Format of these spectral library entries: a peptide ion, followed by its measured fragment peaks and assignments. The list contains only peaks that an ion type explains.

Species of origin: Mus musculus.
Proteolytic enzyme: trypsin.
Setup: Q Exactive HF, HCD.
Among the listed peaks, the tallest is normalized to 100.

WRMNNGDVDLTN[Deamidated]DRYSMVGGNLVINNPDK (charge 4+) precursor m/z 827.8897
<pre>
(700.361,100) y6
(799.430,74) y7
(1199.023,46) b21++
(359.192,30) y3
(1035.448,28) b17++
(1088.457,27) b9
(587.279,24) y5
(874.352,22) b7
(147.112,22) y1
(200.139,21) internal NL-CO
(1142.015,20) b20++
(129.102,20) y1-H2O
(1084.979,18) b18++
(720.359,18) y14-H2O++
(228.134,16) internal NL
(837.383,16) b22+++
(1140.605,15) y11
(1113.492,13) b19++
(969.935,12) b16++
(473.234,12) y4
(136.076,12) immonium Y
(229.094,11) internal NN
(912.509,10) y8
(544.735,10) b9++
(437.685,10) b7++
(1255.568,10) b22++
(285.156,9) internal GNL
(130.086,9) y1-NH3
(1054.507,9) y19++
(342.178,9) y6-NH3++
(104.053,8) immonium M
(1417.609,8) b12
(1026.453,8) b17-H2O++
(960.924,7) b16-H2O++
</pre>
Certainty: 95%

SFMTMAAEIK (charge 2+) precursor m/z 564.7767
<pre>
(207.113,100) a2
(120.081,33) immonium F
(235.107,30) b2
(763.402,25) y7
(894.443,21) y8
(147.113,20) y1
(104.053,15) immonium M
(129.102,15) y1-H2O
(662.356,13) y6
(260.197,11) y2
(130.087,9) y1-NH3
(531.315,9) y5
(233.096,6) internal MT
(102.055,6) immonium E
(460.276,5) y4
(205.100,5) internal MT-CO
(876.433,5) y8-H2O
(371.229,4) y3-H2O
(403.166,4) internal MAAE
</pre>
Certainty: 99%

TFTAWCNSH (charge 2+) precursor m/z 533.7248
<pre>
(221.128,100) a2
(120.081,37) immonium F
(110.072,29) immonium H
(249.123,26) b2
(156.077,25) y1
(646.239,24) y5
(460.159,21) y4
(818.319,16) y7
(243.109,12) y2
(159.092,11) immonium W
(717.273,10) y6
(332.160,9) b3-H2O
(145.097,9) internal TA-CO
(173.092,7) internal TA
(357.151,7) y3
(225.098,6) y2-H2O
(629.214,4) y5-NH3
</pre>
Certainty: 99%

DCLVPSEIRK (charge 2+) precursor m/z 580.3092
<pre>
(729.425,100) y6
(332.127,51) b3
(365.216,19) y6++
(304.133,15) a3
(219.044,8) b2
(129.102,7) y1-H2O
(147.113,7) y1
(828.494,7) y7
(416.298,6) y3
(130.086,5) y1-NH3
(632.377,4) y5
(185.165,4) internal LV-CO
(712.401,4) y6-NH3
(583.322,3) internal PSEIR
(414.748,3) y7++
(431.197,3) b4
(711.411,2) y6-H2O
(403.201,2) a4
(191.048,2) a2
(213.160,2) internal LV
(102.055,2) immonium E
(545.343,1) y4
(185.092,1) internal PS
(314.116,1) b3-H2O
</pre>
Certainty: 99%